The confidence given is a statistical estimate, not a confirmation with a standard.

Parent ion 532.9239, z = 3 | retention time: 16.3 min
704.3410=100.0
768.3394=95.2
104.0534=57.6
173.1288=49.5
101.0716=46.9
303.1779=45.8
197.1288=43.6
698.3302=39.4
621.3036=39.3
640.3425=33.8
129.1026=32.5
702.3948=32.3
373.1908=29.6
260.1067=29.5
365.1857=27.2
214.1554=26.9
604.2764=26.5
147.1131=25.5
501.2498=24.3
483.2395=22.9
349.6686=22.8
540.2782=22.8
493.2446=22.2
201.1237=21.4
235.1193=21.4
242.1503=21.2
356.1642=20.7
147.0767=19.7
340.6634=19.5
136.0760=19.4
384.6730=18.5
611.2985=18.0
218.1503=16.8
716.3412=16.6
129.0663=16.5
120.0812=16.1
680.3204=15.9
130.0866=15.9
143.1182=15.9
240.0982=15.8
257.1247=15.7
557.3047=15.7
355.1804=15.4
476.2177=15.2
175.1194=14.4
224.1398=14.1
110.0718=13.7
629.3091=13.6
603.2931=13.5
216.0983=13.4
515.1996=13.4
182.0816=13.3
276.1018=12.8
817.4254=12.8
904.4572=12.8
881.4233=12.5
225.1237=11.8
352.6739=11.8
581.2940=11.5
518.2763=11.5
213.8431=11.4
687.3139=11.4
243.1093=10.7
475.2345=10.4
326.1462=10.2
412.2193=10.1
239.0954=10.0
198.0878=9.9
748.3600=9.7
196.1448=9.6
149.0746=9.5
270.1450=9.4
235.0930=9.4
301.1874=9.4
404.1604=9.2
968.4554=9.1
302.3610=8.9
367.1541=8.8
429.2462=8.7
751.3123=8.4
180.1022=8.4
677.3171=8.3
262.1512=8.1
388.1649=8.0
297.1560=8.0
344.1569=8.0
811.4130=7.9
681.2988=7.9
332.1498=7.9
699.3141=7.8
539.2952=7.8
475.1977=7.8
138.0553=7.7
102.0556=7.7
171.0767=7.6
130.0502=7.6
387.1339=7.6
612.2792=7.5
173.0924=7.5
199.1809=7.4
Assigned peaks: a1 (101.0716), imm M (104.0534), y1-H2O (129.1026), y1-NH3 (130.0866), y1 (147.1131), internal-QS-H2O (198.0878), y2-NH3 (201.1237), a2 (214.1554), internal-QS (216.0983), y2 (218.1503), b2-H2O (224.1398), b2-NH3 (225.1237), b2 (242.1503), internal-QQ (257.1247), internal-MQ (260.1067), internal-M(ox)Q (276.1018), y3-CH4SO (301.1874), internal-QQS-H2O (326.1462), internal-QQS (344.1569), y6-CH4SO 2+ (352.6739), b3-H2O (355.1804), b3-NH3 (356.1642), y3 (365.1857), b3 (373.1908), y6 2+ (384.6730), internal-MQQ (388.1649), internal-M(ox)QQ (404.1604), y4-CH4SO (429.2462), internal-MQQS (475.1977), y4-H2O (475.2345), y4-NH3 (476.2177), b4-H2O (483.2395), y4 (493.2446), b4 (501.2498), y5-CH4SO (557.3047), y5-NH3 (604.2764), b5-H2O (611.2985), b5-NH3 (612.2792), y5 (621.3036), b5 (629.3091), b6-H2O (698.3302), b6-NH3 (699.3141), y6-CH4SO (704.3410), b6 (716.3412), y6-NH3 (751.3123), y6 (768.3394), b7-H2O (811.4130), y7-CH4SO (817.4254), y7 (881.4233), y8-CH4SO (904.4572), y8 (968.4554)
Likeliest peptide: QLMQQSIM(ox)QQM(ox)AK
Estimated probability: 99%
Modified residues: oxidation on M8 and oxidation on M11
Calculated monoisotopic mass: 1595.7470 Da
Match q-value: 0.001
Precursor neutral mass: 1595.750 Da
Order not shown by the fragments: Q1-L2

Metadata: Sample source (organism): Legionella pneumophila. The study asks how transmembrane-domain effectors of Legionella pneumophila are secreted by the type IVb (Dot/Icm) secretion system. Bacterial crude membranes were separated on a sucrose density gradient into 12 fractions, and fractions were analysed by in-gel digestion and LC-MS/MS to profile effector localisation. Some inner membrane samples were urea-extracted before analysis. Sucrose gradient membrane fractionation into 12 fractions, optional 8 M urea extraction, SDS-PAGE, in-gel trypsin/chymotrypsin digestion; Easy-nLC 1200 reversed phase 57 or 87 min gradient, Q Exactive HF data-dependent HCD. Protease for the digest: trypsin. Fragmented by HCD.